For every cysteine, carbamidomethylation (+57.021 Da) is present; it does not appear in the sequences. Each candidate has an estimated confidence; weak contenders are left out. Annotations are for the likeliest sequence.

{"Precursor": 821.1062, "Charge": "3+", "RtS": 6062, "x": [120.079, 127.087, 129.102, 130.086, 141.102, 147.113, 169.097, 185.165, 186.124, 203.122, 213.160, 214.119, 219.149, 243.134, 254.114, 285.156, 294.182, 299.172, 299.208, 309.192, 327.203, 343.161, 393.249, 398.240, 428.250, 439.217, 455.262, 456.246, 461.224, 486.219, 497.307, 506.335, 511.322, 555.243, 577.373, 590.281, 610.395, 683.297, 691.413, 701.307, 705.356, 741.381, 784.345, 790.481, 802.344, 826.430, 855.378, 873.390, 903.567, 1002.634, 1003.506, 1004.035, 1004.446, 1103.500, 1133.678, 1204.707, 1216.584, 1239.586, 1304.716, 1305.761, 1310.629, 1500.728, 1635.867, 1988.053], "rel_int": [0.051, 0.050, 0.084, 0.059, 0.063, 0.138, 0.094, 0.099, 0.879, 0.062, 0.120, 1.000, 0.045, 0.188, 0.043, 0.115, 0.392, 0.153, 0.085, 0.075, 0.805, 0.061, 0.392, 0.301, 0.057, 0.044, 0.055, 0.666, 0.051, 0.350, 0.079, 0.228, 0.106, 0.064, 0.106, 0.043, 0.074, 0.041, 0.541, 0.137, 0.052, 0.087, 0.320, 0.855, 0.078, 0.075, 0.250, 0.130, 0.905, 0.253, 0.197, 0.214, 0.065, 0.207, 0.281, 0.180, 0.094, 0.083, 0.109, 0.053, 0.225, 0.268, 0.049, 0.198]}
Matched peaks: no assignments
Candidate sequences: unassigned

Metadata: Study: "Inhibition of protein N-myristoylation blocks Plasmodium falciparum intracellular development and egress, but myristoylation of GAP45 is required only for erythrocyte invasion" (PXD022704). The material is from Plasmodium falciparum 3D7. Experimental condition: strain: 3D7; material: schizont-stage parasites (saponin-lysed infected erythrocytes); treatment: vehicle (DMSO); time: 11 hours labelling, 34 to 45 hours post-invasion; medium: RPMI 1640 with Albumax II; extract: YnMyr-labelled proteins, neutravidin enriched. Digestion: trypsin. Tandem mass spectra were obtained on Q Exactive.